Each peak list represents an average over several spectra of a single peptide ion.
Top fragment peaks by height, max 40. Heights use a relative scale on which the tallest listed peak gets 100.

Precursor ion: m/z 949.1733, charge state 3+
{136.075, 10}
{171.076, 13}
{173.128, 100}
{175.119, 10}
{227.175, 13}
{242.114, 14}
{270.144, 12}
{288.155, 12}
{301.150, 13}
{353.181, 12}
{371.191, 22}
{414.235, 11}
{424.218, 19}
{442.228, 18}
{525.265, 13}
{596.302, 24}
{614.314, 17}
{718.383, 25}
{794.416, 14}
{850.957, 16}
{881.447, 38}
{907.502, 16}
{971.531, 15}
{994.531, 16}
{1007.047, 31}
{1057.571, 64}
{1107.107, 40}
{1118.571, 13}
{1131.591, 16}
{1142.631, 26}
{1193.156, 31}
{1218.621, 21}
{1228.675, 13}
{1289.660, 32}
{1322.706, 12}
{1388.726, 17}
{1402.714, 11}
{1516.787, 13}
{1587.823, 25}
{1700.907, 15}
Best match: SISTATAVTAQ[Deamidated]IIAQVASHIYGGTTINR (prob. 0.90)
Elemental formula: C123H205N35O42
Theoretical neutral mass: 2844.4981 Da
Intensity explained: 56%
Protein match: Anaerobic ribonucleoside-triphosphate reductase (nrdD, P28903)
Residues whose order the peaks leave open: S1-S3, T4-Q11, G22-N27
Annotated peaks:
imm. Y	136.08
a(2)	173.13
y(1)	175.12
II internal	227.18
b(3)-H2O	270.14
b(3)	288.16
b(4)-H2O	371.19
b(5)-H2O	442.23
b(7)-H2O	614.31
y(7)	718.38
y(15)++	794.42
y(16)++	850.96
y(8)	881.45
y(17)++	907.50
y(9)	994.53
y(10)	1131.59
y(11)	1218.62
y(12)	1289.66
y(13)	1388.73
y(14)	1516.79
y(15)	1587.82
y(16)	1700.91

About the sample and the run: Taxonomy: Escherichia coli. Note that fragmentation was by HCD.